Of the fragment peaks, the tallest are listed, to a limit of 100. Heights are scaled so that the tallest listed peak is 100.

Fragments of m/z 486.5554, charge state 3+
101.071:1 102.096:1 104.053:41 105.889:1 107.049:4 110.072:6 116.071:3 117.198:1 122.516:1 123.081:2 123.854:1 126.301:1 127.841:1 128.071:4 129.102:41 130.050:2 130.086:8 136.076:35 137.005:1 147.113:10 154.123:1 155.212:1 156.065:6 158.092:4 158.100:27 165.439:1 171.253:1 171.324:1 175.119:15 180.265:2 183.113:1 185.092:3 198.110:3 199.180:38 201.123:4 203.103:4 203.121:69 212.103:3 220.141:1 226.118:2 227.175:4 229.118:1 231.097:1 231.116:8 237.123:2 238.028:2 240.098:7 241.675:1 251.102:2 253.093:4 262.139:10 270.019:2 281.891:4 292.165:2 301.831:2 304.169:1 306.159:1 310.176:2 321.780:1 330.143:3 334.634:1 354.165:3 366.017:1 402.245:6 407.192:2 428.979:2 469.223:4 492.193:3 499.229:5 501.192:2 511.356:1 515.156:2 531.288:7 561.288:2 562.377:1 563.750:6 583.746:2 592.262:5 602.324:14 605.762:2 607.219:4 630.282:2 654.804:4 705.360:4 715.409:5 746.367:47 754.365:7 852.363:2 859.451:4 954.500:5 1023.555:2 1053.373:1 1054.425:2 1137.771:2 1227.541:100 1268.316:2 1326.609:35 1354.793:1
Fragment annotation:
m/z 101.071: Q immonium
m/z 104.053: M immonium
m/z 136.076: Y immonium
m/z 158.092: y1-NH3
m/z 175.119: y1
m/z 183.113: internal VT-H2O
m/z 201.123: internal VT
m/z 203.103: internal TE-CO
m/z 203.121: a2
m/z 231.097: internal TE
m/z 231.116: b2
m/z 304.169: a3
m/z 306.159: y2
m/z 469.223: y3
m/z 499.229: y7^2+
m/z 563.750: y8^2+
m/z 605.762: y9-NH3^2+
m/z 654.804: y10-H2O^2+
m/z 754.365: y5
m/z 852.363: y6-NH3
m/z 1227.541: y9
m/z 1326.609: y10
Possible sequences:
* MVTEQDREYMR, probability 99%
PTMs: none
Formula: C59H96N18O21S2
Calculated monoisotopic mass: 1456.6439 Da
Precursor error: +0.3 ppm
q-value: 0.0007
Source protein: Sll0051 protein (sll0051, Q55162)
Protein's organism: Synechocystis sp.
Observed mass: 1456.644 Da

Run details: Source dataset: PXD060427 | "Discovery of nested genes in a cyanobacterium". organism=Synechocystis sp. PCC 6803. Recorded for this sample: strain: PCC 6803 wild type; material: cells; genotype: wild type carrying rhamnose-inducible FLAG-tagged protein plasmid; medium: CD medium, high-density cultivation; time: 24 h after rhamnose induction; extract: anti-FLAG co-immunoprecipitation eluate. Proteins were subjected to digestion with trypsin. The instrument used was Q Exactive HF. Where isotope peaks gave a fragment's charge, it was converted to its singly charged m/z.